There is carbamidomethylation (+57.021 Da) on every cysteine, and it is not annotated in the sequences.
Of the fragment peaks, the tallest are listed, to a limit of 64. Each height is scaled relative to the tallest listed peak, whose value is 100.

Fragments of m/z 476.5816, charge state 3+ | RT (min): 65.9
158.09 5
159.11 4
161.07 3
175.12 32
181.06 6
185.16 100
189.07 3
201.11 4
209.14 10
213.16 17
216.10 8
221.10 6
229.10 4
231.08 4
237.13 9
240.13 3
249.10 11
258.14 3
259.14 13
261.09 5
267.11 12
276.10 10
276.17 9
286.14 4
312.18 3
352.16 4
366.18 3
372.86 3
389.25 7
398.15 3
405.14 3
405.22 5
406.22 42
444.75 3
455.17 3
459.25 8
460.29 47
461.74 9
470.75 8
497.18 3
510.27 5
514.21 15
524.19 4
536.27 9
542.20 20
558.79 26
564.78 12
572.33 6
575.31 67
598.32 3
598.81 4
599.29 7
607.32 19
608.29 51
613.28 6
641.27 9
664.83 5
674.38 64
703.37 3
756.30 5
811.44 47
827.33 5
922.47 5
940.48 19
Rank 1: VISGMEHVDAITR
Reliability: 0.99
Chemical formula: C60H102N18O20S
Mass error: -0.6 ppm
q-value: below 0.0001
Source protein: Peptidyl-prolyl cis-trans isomerase (SPO2234, Q5LR95)
Protein positions: 137-149
Taxon: Ruegeria pomeroyi
Order not fixed by the main ion series: none
Annotated peaks:
158.09 5 y1-NH3
159.11 4 ?
161.07 3 internal GM-CO
175.12 32 y1
181.06 6 ?
185.16 100 a2
189.07 3 internal GM
201.11 4 ?
209.14 10 internal HV-CO
213.16 17 b2
216.10 8 ?
221.10 6 ?
229.10 4 ?
231.08 4 ?
237.13 9 internal HV
240.13 3 internal ISG-H2O
249.10 11 internal EH-H2O
258.14 3 internal ISG
259.14 13 y2-NH3
261.09 5 internal ME
267.11 12 internal EH
276.10 10 internal SGM
276.17 9 y2
286.14 4 internal VDA
312.18 3 ?
352.16 4 internal HVD
366.18 3 internal EHV
372.86 3 ?
389.25 7 y3
398.15 3 internal MEH
405.14 3 internal SGME
405.22 5 ?
406.22 42 y7++
444.75 3 ?
455.17 3 internal GMEH
459.25 8 ?
460.29 47 y4
461.74 9 y8-H2O++
470.75 8 y8++
497.18 3 ?
510.27 5 ?
514.21 15 ?
524.19 4 ?
536.27 9 y9++
542.20 20 ?
558.79 26 ?
564.78 12 y10++
572.33 6 ?
575.31 67 y5
598.32 3 ?
598.81 4 ?
599.29 7 b6-H2O
607.32 19 ?
608.29 51 y11++
613.28 6 ?
641.27 9 ?
664.83 5 y12++
674.38 64 y6
703.37 3 ?
756.30 5 ?
811.44 47 y7
827.33 5 ?
922.47 5 y8-H2O
940.48 19 y8

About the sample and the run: The study's record names Alteromonas macleodii and Ruegeria pomeroyi DSS-3. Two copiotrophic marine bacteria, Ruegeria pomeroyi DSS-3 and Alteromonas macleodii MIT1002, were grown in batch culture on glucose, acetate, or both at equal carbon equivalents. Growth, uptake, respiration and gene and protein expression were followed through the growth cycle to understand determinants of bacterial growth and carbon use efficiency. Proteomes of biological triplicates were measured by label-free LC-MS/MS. The sample: strain: DSS-3; material: cells; medium: acetate. Cleaved with trypsin. Analysis was carried out on Orbitrap Fusion.